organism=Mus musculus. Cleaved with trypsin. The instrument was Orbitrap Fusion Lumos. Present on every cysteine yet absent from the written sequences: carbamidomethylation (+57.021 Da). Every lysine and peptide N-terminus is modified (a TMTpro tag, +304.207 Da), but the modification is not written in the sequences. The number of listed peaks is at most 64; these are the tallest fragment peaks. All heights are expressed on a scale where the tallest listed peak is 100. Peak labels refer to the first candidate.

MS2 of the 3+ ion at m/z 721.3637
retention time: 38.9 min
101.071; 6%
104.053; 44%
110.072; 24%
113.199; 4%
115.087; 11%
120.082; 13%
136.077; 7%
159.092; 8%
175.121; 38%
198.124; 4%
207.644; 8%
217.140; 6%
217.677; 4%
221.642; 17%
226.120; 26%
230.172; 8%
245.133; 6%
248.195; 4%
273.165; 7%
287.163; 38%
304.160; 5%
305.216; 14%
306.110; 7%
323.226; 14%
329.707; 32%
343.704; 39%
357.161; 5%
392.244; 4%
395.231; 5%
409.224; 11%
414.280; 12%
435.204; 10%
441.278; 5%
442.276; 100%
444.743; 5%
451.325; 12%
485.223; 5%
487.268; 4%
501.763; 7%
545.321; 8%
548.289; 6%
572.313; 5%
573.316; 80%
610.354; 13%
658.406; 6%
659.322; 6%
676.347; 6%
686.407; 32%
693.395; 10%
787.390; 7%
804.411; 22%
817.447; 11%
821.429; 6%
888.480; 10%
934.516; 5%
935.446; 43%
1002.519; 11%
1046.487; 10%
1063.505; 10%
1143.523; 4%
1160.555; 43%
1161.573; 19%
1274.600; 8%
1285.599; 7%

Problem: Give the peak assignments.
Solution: y1+ (175.121), y2+ (304.160), y3+ (435.204), y4+ (548.289), y5+ (676.347), y6+ (804.411), y7+ (935.446), y8+ (1063.505), y9+ (1160.555), y10+ (1274.600), b1+ (442.276), b1++ (221.642), b2+ (573.316), b2++ (287.163), b3+ (686.407), b3++ (343.704), b4+ (817.447), b4++ (409.224), b5+ (888.480), b5++ (444.743), b6+ (1002.519), b6++ (501.763), y5-NH3+ (659.322), y6-NH3+ (787.390), y8-NH3+ (1046.487), y9-NH3+ (1143.523), a1+ (414.280), a2+ (545.321), a3+ (658.406), internal PQ-CO (198.124), internal MI-CO (217.140), internal PQ (226.120), internal MI (245.133), internal PQM (357.161), internal PQMQ (485.223), Q immonium (101.071), M immonium (104.053), H immonium (110.072), cleaved tag (305.216)

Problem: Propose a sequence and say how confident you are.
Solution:
* HMIMANPQMQQLMER	confident